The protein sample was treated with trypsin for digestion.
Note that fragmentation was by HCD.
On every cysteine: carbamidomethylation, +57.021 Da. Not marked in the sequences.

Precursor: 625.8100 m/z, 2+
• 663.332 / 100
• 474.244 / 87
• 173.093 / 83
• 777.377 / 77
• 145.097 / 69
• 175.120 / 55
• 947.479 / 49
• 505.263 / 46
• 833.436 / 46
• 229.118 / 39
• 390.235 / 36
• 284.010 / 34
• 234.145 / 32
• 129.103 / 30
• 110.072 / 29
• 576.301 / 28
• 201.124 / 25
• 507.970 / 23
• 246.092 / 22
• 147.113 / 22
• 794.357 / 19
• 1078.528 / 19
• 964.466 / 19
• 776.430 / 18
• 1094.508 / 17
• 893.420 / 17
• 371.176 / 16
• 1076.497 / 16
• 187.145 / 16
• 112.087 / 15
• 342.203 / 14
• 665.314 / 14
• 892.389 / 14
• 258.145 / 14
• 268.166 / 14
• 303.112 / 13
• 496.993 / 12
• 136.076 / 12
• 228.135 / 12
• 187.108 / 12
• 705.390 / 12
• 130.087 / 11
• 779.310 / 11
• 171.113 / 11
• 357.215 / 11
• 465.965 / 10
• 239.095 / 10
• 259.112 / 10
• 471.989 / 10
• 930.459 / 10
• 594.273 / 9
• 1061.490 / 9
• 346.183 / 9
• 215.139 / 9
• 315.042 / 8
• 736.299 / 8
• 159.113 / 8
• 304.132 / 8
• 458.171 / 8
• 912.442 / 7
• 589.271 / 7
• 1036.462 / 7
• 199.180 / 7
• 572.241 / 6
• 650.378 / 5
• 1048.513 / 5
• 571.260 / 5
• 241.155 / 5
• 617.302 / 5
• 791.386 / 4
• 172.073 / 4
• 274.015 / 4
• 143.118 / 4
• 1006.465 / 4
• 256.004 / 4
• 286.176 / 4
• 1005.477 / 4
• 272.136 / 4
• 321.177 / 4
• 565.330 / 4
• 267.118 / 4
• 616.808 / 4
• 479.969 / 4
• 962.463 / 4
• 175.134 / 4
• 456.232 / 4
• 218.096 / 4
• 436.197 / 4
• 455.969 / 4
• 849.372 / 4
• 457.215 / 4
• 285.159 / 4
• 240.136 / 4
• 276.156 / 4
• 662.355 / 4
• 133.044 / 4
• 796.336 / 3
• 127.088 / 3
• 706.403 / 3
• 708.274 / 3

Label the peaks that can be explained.
y(1) (147.113) | y(2) (234.145) | y(4) (390.235) | y(5) (505.263) | y(6) (576.301) | y(7) (663.332) | y(9) (833.436) | y(10) (947.479) | y(10)^2 (474.244) | y(11) (1078.528) | b(2) (173.093) | b(3) (304.132) | y(1)-H2O (129.103) | y(1)-NH3 (130.087) | y(10)-NH3 (930.459) | y(11)-NH3 (1061.490) | b(5)-NH3 (458.171) | b(6)-NH3 (571.260) | a(2) (145.097) | precursor-H2O^2 (616.808) | int GI-CO (143.118) | int VS-CO (159.113) | int GI (171.113) | int NG (172.073) | int VS (187.108) | int IS (201.124) | int MN-CO (218.096) | int GIS-H2O (240.136) | int MN (246.092) | int GIS (258.145) | int MNG (303.112)

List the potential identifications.
TAMNGISAN[Deamidated]GVSK, 99%